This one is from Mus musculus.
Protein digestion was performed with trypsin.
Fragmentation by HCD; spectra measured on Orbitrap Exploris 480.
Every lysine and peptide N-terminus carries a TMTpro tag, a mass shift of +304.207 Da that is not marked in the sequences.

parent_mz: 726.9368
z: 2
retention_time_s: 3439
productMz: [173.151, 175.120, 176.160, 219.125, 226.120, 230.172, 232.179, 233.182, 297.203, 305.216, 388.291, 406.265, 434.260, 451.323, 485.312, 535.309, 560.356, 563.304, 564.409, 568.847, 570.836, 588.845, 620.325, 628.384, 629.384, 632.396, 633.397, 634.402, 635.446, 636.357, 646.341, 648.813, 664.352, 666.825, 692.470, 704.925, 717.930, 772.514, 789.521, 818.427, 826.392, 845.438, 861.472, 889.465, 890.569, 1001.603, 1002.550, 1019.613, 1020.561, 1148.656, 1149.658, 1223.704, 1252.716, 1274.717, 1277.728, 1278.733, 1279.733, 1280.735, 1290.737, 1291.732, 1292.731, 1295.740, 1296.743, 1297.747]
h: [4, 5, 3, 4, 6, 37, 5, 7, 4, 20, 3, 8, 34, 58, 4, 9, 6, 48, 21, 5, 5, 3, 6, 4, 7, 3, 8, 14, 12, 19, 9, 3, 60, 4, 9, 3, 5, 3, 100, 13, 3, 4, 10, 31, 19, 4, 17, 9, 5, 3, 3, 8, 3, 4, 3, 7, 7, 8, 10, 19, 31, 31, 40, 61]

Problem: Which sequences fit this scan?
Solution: EETPGALK - 99%

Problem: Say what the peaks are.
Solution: {"int PGA": 226.120, "cleaved tag": 305.216, "a1": 406.265, "b1": 434.260, "y1": 451.323, "a2": 535.309, "b2": 563.304, "y2": 564.409, "y3": 635.446, "a3": 636.357, "b3-H2O": 646.341, "b3": 664.352, "y4": 692.470, "parent-H2O²⁺": 717.930, "y5": 789.521, "b5": 818.427, "a6": 861.472, "b6": 889.465, "y6": 890.569, "y7-H2O": 1001.603, "b7": 1002.550, "y7": 1019.613}

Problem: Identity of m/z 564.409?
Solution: m/z 564.409, ion y2, the last 2 residues (LK), charge 1+.